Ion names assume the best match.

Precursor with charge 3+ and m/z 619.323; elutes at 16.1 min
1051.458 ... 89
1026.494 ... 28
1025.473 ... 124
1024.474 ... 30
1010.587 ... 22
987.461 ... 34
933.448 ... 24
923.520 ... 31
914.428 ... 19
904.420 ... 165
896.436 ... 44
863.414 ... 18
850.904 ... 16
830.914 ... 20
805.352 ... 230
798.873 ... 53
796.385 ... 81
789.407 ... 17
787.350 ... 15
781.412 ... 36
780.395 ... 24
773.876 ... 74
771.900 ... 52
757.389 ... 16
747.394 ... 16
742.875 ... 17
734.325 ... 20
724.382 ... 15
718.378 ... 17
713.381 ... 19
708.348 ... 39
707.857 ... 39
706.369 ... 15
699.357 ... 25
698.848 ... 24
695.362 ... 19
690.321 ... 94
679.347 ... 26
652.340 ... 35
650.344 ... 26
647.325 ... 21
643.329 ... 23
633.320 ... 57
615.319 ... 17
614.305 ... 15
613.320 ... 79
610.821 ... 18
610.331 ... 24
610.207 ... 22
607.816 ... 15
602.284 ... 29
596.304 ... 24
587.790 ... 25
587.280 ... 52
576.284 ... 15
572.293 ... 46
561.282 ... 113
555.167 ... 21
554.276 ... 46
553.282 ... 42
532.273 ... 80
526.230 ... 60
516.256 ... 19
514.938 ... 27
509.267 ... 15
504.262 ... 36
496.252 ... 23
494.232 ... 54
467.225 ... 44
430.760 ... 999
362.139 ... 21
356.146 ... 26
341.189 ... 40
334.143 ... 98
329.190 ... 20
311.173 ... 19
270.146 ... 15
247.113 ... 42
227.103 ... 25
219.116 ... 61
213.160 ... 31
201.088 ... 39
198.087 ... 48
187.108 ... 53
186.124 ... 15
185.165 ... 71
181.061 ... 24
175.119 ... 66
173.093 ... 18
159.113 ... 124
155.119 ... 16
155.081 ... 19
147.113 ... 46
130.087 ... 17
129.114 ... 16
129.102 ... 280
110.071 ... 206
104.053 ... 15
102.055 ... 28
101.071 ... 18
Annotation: 102.055 (a1+); 110.071 (H immonium); 129.102 (y1-H2O+); 130.087 (y1-NH3+); 147.113 (y1+); 173.093 (a2+); 186.124 (y2-H2O+); 187.108 (y2-NH3+); 201.088 (b2+); 467.225 (y9++); 514.938 (y15+++); 532.273 (y6+); 572.293 (y11++); 607.816 (y12++); 613.320 (precursor-H2O+++); 633.320 (y7+); 643.329 (y13++); 698.848 (y14-H2O++); 707.857 (y14++); 713.381 (b7+); 771.900 (y15++); 796.385 (y8+); 923.520 (b9+); 933.448 (y9+)
Match: EAIKEAAPLHYTPGSSGK
Confidence: 0.99
Formula: C82H130N22O27; Theoretical neutral mass: 1854.9476 Da; Intensity explained: 25%; Protein: Uncharacterized protein (Amuc_1936, B2UNN3); Organism: Akkermansia muciniphila; Order not shown by the fragments: E1-A2, P8-L9, P13-G17
Probably co-isolated: SVM(+15.99)VDEGPTMR (2+, m/z 619.28): 175.119 (y1+); 334.143 (b3+); 504.262 (y4+); 561.282 (y5+); 690.321 (y6+); 805.352 (y7+); 904.420 (y8+); 1051.458 (y9+)

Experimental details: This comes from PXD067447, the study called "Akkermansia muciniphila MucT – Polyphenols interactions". Sample: Akkermansia muciniphila ATCC BAA-835. Experimental condition: strain: MucT (ATCC BAA-835); material: cells; medium: basal medium; treatment: vehicle control; time: 21 h. For digestion, trypsin was used. Instrument and fragmentation method: Orbitrap Exploris 480, HCD.